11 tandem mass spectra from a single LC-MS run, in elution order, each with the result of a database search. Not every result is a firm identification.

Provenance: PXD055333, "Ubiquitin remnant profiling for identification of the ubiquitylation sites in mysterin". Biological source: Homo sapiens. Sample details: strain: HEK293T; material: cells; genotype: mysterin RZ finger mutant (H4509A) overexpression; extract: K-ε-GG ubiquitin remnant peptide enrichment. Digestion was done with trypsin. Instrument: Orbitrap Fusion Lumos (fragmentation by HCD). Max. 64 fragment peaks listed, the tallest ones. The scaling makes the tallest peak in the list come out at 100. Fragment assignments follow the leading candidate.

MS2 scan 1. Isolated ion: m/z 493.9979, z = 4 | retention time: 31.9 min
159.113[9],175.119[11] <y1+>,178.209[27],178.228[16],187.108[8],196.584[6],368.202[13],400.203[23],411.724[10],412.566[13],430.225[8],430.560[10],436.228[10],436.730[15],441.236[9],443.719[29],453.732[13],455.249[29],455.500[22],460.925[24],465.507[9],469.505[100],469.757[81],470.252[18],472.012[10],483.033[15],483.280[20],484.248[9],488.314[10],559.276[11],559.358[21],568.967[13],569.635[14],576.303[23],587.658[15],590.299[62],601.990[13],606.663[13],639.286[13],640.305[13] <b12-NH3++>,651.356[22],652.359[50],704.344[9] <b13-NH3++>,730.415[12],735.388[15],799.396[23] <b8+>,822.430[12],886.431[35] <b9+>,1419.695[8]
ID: QGSLPQTSSAPK[GG]QETSGR (low)

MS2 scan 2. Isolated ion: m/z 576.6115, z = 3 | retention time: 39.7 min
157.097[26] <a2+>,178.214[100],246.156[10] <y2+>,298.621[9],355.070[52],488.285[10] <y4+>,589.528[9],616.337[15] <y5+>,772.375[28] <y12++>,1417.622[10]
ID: SPPESENK[GG]EQLEAR (fairly high)
Monoisotopic mass: 1726.8122 Da
Matched intensity: 33%
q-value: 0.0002

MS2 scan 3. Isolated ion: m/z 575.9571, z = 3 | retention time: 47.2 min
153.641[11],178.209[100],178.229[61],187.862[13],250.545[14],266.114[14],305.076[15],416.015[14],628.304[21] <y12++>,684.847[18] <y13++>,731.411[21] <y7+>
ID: DK[GG]LGDHQSPATPAFK (low)

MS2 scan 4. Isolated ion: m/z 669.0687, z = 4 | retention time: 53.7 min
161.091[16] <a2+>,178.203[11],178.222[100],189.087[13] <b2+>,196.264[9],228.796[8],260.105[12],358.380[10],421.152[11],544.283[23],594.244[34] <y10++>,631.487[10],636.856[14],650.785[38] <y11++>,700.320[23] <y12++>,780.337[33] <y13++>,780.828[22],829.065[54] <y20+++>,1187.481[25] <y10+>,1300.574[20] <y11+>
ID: STPRPK[GG]FSVC[Carbamidomethyl]VLGDQQHC[Carbamidomethyl]DEAK (low)

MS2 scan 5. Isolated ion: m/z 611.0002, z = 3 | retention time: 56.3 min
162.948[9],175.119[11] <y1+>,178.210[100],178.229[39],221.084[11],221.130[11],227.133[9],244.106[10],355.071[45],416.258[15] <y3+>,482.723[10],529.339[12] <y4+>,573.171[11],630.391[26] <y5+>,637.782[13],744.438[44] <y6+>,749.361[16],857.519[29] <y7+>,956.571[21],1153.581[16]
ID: KQMADTGK[GG]LNTLLQR (low) or K[GG]QMADTGKLNTLLQR (very low)
The doubt is over which residue is modified.

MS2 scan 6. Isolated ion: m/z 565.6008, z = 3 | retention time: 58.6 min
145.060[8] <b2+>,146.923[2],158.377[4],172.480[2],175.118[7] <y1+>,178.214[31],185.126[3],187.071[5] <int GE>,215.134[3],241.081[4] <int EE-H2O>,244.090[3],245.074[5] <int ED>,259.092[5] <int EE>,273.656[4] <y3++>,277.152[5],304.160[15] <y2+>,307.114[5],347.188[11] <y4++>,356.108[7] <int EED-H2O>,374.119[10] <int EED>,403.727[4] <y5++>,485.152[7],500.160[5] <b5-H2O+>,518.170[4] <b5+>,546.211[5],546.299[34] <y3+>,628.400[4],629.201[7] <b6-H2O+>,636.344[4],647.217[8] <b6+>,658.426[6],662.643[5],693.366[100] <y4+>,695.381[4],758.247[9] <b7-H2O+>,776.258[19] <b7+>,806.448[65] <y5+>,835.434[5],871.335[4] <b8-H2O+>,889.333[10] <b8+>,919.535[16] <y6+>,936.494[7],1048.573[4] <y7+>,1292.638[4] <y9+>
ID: SGEEDEEILFK[GG]ER (high)
Monoisotopic mass: 1693.7795 Da
Matched intensity: 78%
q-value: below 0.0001

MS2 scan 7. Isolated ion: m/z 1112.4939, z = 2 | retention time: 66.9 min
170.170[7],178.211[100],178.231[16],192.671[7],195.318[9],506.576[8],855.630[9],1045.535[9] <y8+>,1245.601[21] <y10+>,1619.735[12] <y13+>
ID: VDENFDC[Carbamidomethyl]VEADDVEGK[GG]IR (low)

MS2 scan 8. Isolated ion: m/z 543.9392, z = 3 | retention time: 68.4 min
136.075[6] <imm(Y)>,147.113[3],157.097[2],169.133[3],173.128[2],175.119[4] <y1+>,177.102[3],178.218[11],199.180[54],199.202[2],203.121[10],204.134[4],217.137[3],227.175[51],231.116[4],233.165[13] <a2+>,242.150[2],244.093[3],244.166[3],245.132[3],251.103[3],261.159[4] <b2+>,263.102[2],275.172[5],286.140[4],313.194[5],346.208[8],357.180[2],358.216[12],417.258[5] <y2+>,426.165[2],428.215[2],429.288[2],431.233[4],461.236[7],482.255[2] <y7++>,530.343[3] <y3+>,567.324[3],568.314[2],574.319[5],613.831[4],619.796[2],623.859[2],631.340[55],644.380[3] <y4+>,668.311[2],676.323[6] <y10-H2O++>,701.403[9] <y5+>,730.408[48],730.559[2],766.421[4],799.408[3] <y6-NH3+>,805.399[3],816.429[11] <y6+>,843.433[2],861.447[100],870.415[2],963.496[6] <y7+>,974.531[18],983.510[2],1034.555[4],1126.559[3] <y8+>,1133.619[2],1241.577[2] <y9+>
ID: FLQDYFDGNLK[GG]R (fairly high)
Monoisotopic mass: 1628.7947 Da
Matched intensity: 14%
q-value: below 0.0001

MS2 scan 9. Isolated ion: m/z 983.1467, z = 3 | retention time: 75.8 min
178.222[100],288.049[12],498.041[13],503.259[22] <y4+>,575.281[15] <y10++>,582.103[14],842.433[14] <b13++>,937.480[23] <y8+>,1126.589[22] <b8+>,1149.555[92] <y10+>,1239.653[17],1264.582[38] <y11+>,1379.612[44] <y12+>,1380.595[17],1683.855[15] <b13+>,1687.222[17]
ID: RLQEK[GG]ELDLSELDDPDSAYLQEAR (fairly high)
Monoisotopic mass: 2946.4207 Da
Matched intensity: 60%
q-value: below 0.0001

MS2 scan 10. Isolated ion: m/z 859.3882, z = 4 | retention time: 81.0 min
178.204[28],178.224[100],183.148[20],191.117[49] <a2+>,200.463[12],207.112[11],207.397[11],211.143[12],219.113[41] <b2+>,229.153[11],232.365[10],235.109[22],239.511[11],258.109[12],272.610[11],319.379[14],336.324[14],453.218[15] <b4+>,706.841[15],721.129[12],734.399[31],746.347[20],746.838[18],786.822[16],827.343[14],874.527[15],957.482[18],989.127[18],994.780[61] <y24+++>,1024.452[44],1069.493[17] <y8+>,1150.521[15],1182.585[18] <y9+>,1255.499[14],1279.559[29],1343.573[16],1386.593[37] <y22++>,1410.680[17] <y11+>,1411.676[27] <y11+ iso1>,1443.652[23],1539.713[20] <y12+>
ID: FAFSPLSEEEEEDEQKEPMLK[GG]ESFEGMK (medium) or FAFSPLSEEEEEDEQKEPMLKESFEGMK[GG] (very low)
The doubt is over which residue is modified.

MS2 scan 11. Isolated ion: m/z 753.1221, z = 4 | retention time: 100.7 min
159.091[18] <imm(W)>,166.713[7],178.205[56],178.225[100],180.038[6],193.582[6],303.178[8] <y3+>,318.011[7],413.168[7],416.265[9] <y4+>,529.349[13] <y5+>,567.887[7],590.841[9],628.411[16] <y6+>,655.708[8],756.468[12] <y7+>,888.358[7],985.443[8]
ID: QYTSLLGK[GG]MNSEEEDEVWQVIIGAR (low)